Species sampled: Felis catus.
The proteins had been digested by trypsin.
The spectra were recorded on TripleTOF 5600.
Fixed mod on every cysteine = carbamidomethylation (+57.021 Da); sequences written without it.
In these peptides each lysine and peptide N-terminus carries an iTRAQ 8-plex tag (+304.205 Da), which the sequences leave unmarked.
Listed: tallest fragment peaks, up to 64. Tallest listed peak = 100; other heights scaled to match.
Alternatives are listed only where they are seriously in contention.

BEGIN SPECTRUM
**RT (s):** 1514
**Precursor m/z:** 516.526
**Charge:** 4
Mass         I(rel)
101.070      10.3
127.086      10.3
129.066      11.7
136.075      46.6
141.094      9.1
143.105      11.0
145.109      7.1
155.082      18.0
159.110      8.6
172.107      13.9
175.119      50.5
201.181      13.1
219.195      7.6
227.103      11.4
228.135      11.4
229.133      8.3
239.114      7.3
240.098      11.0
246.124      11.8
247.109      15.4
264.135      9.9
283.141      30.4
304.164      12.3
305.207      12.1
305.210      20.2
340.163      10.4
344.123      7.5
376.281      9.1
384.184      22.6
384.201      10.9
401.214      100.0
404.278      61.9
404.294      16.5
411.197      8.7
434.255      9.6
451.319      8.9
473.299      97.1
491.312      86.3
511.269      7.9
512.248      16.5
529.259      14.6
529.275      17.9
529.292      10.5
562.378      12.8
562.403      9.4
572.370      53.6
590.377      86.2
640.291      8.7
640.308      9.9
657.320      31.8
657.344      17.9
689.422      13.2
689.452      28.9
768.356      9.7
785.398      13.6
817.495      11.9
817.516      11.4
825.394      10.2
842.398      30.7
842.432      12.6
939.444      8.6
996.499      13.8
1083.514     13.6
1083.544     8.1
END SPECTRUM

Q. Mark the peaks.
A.
y1: 175.119
y2: 304.164
y3: 401.214
y4: 529.275
y5: 657.320
y6: 785.398
y7: 842.398
y9: 996.499
y10: 1083.514
b1: 404.278
b2: 491.312
b3: 590.377
b4: 689.452
b5: 817.516
y3-NH3: 384.184
y4-H2O: 511.269
y4-NH3: 512.248
y5-NH3: 640.308
y6-NH3: 768.356
y6-H2O²⁺: 384.201
y7-NH3: 825.394
b2-H2O: 473.299
b3-H2O: 572.370
a1: 376.281
a3: 562.378
internal GP-CO: 127.086
internal GP: 155.082
internal PE: 227.103
internal VQ: 228.135
internal PGQ: 283.141
internal GPGQ: 340.163
internal PGQQ: 411.197
Q immonium: 101.070
Y immonium: 136.075
whole tag: 305.210

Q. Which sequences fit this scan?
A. {"VSVVQYSGPGQQQPER": "99%"}

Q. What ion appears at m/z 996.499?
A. For m/z 996.499, the assignment is y9: the last 9 residues (GPGQQQPER), charge 1+.

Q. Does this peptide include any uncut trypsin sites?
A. No, none.

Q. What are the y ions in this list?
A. y1, y2, y3, y4, y5, y6, y7, y9 and y10.